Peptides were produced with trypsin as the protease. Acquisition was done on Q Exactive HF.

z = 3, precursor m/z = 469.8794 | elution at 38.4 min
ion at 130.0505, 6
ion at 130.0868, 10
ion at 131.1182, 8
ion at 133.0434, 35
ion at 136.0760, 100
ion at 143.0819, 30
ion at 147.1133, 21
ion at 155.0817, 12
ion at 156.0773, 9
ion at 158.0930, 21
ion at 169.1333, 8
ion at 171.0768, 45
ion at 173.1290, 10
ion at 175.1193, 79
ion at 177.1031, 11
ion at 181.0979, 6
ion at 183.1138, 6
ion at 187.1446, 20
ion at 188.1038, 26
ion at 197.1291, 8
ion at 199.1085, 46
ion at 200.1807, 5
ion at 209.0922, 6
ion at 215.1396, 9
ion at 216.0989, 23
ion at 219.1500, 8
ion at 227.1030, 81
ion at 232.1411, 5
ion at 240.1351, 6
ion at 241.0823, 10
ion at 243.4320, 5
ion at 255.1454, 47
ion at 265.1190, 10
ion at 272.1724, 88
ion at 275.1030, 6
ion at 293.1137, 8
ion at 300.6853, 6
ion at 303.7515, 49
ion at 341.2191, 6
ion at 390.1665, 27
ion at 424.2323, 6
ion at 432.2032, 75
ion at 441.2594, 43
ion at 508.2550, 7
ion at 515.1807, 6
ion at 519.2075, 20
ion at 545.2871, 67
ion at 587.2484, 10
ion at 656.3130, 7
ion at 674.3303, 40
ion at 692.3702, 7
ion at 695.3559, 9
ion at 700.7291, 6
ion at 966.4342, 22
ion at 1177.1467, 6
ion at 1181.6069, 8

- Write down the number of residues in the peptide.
  Its length is 11 residues.

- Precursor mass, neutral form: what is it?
  By the relation M = (m/z − 1.00728) × 3, M is 1406.616 Da.

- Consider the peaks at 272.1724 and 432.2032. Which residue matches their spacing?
  Spacing 160.0308 -> cysteine (C) with carbamidomethylation, residue mass 160.0306.

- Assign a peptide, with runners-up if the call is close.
    NTPEYEELC(+57.02)PR (prob. 0.99)

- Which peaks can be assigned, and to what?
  {"175.1193": "y1", "272.1724": "y2", "432.2032": "y3", "545.2871": "y4", "674.3303": "y5", "966.4342": "y7", "216.0989": "b2", "158.0930": "y1-17", "255.1454": "y2-17", "656.3130": "y5-18", "587.2484": "b5-18", "188.1038": "a2", "181.0979": "int(TP-18)", "199.1085": "int(TP)", "209.0922": "int(PE-18)", "227.1030": "int(PE)", "265.1190": "int(EY-28)", "275.1030": "int(EY-18)", "293.1137": "int(EY)", "390.1665": "int(PEY)", "519.2075": "int(PEYE)", "133.0434": "imm. C(cam)", "136.0760": "imm. Y"}

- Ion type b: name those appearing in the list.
  b2.